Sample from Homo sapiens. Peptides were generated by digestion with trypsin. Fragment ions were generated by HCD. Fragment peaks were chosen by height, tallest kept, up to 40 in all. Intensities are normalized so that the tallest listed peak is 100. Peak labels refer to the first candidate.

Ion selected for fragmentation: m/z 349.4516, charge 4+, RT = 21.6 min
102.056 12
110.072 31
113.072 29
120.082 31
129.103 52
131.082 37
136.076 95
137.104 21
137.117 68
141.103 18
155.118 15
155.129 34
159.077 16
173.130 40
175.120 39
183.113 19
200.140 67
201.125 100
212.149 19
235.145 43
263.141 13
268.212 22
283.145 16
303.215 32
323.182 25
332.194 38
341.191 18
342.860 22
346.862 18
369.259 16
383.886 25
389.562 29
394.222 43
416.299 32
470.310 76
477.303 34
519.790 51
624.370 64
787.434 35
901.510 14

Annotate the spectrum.
y1 +R = 175.120; y2 +K = 303.215; y3 +L = 416.299; y7 = 901.510; y8(2+) +H = 519.790; y8(3+) = 346.862; y9(3+) +K = 389.562; y3-NH3(2+) = 200.140; a2 = 201.125; immonium E = 102.056; immonium H = 110.072

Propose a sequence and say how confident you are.
1. DIKHNEELLKR: 99%

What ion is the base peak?
The peak at m/z 201.125 comes from a2, that is, the first 2 residues (DI), charge 1+, minus CO.

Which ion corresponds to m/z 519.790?
The ion y8(2+) gives the peak at m/z 519.790; it corresponds to the last 8 residues (HNEELLKR), charge 2+.